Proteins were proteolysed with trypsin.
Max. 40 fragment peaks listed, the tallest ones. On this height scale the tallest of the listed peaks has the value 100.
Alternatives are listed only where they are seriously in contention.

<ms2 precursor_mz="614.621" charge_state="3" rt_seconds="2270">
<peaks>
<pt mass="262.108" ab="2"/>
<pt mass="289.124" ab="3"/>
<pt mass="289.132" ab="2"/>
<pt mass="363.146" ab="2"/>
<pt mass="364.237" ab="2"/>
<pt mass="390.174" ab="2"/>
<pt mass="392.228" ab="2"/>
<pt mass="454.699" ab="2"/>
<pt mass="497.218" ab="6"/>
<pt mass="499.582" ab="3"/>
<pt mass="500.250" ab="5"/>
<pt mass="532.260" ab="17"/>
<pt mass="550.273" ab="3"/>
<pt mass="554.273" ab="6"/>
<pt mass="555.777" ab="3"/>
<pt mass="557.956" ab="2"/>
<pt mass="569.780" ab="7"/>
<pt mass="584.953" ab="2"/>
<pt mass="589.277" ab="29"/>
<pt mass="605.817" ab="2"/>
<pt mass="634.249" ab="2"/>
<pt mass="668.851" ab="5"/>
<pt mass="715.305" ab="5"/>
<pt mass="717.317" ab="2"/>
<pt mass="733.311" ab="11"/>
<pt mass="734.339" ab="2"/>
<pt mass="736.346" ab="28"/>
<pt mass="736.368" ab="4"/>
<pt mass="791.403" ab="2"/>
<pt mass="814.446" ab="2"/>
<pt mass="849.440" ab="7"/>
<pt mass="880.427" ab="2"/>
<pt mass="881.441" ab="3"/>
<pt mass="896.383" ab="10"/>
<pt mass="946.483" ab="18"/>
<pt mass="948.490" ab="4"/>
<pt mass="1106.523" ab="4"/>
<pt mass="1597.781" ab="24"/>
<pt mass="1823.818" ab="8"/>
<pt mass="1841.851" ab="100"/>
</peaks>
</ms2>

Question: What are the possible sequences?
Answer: DETC(+57.02)KVYPLFGHYGR
Estimated confidence: 99%

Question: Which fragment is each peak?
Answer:
ion	m/z
internal-C(+57.02)K	289.132
b8++	497.218
y12+++	499.582
y4+	532.260
y5+	589.277
b5+	634.249
y11++	668.851
b6-H2O+	715.305
b6+	733.311
y6+	736.346
y7+	849.440
b7+	896.383
y8+	946.483
b9+	1106.523
y13+	1597.781
precursor+	1841.851